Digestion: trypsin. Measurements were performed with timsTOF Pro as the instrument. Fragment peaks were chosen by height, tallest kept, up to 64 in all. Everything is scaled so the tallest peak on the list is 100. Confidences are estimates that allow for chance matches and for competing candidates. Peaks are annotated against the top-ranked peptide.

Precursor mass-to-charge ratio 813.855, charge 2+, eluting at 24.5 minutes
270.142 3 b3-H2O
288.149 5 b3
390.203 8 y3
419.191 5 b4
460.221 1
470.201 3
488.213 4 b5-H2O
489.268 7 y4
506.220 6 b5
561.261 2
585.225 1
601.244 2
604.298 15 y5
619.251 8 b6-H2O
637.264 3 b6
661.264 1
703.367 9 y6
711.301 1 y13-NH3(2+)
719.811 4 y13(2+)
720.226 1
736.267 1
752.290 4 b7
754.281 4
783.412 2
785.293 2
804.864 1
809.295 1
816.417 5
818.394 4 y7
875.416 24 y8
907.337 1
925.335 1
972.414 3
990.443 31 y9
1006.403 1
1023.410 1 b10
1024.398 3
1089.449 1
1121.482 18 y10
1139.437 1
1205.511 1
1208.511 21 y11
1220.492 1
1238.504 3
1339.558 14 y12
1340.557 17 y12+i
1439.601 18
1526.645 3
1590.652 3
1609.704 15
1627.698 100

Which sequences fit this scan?
TSVMSMDGDVDVSQR [almost certain]

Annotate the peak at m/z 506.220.
The identity of the m/z 506.220 peak is b5: the first 5 residues (TSVMS), charge 1+.

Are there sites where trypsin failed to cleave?
There are none.